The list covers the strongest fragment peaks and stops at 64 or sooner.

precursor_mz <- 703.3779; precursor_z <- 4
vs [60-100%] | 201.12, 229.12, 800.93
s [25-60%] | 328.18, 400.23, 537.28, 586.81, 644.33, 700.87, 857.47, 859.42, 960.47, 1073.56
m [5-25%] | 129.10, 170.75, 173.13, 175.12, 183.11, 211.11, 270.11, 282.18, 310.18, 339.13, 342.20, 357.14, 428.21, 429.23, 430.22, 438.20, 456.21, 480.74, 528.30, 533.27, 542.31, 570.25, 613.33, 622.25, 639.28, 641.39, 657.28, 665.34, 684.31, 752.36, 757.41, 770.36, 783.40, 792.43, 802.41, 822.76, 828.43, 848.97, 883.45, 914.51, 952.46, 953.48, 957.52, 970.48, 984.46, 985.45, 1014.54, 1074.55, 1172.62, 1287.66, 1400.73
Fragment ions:
ion	m/z
y1+ +R	175.12
y3+ +PQ	400.23
y4+ +H	537.28
y5+ +Q	665.34
y6+ +H	802.41
y7+ +G	859.42
y7++	430.22
y8+ +T	960.47
y8++	480.74
y9+ +I	1073.56
y10+ +V	1172.62
y10++	586.81
y11+ +D	1287.66
y11++	644.33
y12+ +L	1400.73
y12++	700.87
y13++ +I	757.41
y14++ +S	800.93
y15++ +L	857.47
y17++ +SL	957.52
y18++ +N	1014.54
y23+++	828.43
b2+ +EV	229.12
b3+ +V	328.18
b7+	684.31
b10+ +VNS	984.46
y14-NH3++	792.43
y15-NH3++	848.97
b2-H2O+	211.11
b3-H2O+	310.18
a2+	201.12
int PGD	270.11
int ILD	342.20
int PGDS	357.14
int SILD	429.23
int PGDSV	456.21
int PGDSVN	570.25
Match: EVVPGDSVNSLLSILDVITGHQHPQR
Estimated probability: 90%
Formula: C122H200N36O40
Calculated mass: 2809.4723 Da
Error: +3.6 ppm
Share of listed intensity explained: 79%
Cleavages seen: 20 of 25
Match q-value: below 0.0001
Protein match: Patatin-like phospholipase domain-containing protein 6 (PNPLA6, Q8IY17)
Location: 256-281
Species: Homo sapiens
Observed mass: 2809.482 Da
Order taken from the database: E1-V2, P4-S7, P24-Q25

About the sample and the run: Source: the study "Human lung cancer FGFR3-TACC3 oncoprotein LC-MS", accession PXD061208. The sample derives from Homo sapiens. The protein sample was treated with trypsin for digestion. Instrument: Orbitrap Exploris 480 (fragmentation by HCD).